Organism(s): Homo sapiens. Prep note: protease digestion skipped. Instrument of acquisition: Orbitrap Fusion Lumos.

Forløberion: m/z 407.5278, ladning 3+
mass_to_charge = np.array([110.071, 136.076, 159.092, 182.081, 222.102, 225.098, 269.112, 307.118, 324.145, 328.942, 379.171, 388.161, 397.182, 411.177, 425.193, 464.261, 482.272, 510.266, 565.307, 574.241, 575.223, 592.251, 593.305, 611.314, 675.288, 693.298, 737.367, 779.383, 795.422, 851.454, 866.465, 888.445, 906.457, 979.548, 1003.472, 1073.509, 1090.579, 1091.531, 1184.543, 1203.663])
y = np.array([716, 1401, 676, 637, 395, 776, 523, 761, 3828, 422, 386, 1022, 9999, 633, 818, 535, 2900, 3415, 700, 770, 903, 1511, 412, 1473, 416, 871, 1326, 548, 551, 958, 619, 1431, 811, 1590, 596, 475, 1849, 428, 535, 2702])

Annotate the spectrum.
y1 182.081, y2 269.112, y4 592.251, y5 693.298, y8 1091.531, y3-H2O 388.161, y4-H2O 574.241, y5-H2O 675.288, y8-H2O 1073.509, b3-H2O 397.182, b4-H2O 510.266, b5-H2O 611.314, int HS 225.098, int WH 324.145, int WHS 411.177, int TWH 425.193, imm. H 110.071, imm. Y 136.076, imm. W 159.092

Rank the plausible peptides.
1. EERLTWHSY [near certain, 99%]

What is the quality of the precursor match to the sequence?
Calculated m/z 407.5280 implies an error of -0.5 ppm.